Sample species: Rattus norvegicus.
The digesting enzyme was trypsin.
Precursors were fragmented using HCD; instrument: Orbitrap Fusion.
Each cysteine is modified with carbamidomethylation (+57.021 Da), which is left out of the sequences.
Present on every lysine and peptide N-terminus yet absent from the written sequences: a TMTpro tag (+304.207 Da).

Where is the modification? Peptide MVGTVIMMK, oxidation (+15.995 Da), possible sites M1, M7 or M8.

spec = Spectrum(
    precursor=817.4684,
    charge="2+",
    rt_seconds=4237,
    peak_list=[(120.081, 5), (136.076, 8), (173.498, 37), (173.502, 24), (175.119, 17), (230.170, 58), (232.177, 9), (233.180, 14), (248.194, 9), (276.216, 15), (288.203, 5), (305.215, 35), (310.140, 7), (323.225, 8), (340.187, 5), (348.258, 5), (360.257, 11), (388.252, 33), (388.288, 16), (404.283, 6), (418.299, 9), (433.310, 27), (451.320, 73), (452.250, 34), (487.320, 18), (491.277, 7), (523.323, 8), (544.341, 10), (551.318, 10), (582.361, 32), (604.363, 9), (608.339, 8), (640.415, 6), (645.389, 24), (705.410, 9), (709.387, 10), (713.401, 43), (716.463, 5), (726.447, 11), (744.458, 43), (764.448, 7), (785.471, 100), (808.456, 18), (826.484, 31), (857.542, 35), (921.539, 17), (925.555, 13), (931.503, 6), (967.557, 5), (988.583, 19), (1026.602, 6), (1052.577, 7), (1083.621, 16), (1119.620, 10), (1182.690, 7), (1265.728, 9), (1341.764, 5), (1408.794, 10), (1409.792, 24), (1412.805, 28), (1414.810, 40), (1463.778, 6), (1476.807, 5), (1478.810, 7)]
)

The modification sits at M1, so the peptide is M[+15.9949]VGTVIMMK. The assignment to M1 agrees with b1 at 452.250, y3 at 713.401 and y4 at 826.484, while the assignment to M7 does not. The ions b1 at 452.250, y2 at 582.361 and y3 at 713.401 fit M1 and not M8.

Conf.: 99%
Assignments: 785.47 precursor-CH4SO++ | 451.32 y1 | 713.40 y3 | 744.46 b5-CH4SO | 857.54 b6-CH4SO | 305.22 intact tag | 452.25 b1 | 582.36 y2 | 826.48 y4 | 433.31 y1-H2O | 645.39 b4-CH4SO | 988.58 b7-CH4SO | 808.46 b5 | 487.32 b2-CH4SO | 921.54 b6 | 1083.62 y7 | 925.56 y5 | 544.34 b3-CH4SO | 551.32 b2 | 1119.62 b8-CH4SO | 709.39 b4 | 523.32 a2 | 608.34 b3 | 1182.69 y8 | 1052.58 b7 | 1026.60 y6